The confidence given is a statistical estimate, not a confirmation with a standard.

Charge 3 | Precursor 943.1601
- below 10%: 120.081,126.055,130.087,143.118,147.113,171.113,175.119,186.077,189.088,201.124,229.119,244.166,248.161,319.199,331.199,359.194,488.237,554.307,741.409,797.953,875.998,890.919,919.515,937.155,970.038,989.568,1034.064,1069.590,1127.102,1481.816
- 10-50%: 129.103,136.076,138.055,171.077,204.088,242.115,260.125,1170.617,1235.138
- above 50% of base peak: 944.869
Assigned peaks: 242.115 is b_3-18; 129.103 is y_1-18; 1235.138 is y_25(2+); 260.125 is b_3; 171.077 is b_2-18; 1170.617 is y_24(2+); 359.194 is b_4; 970.038 is y_20(2+); 143.118 is internal AV-28; 331.199 is a_4; 989.568 is y_10; 147.113 is y_1; 319.199 is y_3; 1069.590 is y_22(2+); 1127.102 is y_23(2+); 919.515 is y_19(2+); 1481.816 is y_15; 189.088 is b_2; 1034.064 is y_21(2+); 937.155 is p-18(3+); 488.237 is b_5; 248.161 is y_2; 201.124 is internal IS; 797.953 is y_16(2+); 130.087 is y_1-17; 875.998 is y_18(2+); 171.113 is internal AV; 741.409 is y_15(2+); 229.119 is internal VE
Match: TSAVESDAQTSGVLGAGH[Carbamidomethyl]ISTIQGAIATK (moderate)
Observed mass: 2826.458 Da

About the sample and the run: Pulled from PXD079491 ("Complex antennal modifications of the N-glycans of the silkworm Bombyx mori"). Organism of origin: Bombyx mori. Sample conditions: extract: HILIC glycopeptide enrichment, trypsin in-solution digest. The peptides come from proteins digested with trypsin. The mass spectrometer used was Q Exactive HF, with HCD as the fragmentation method.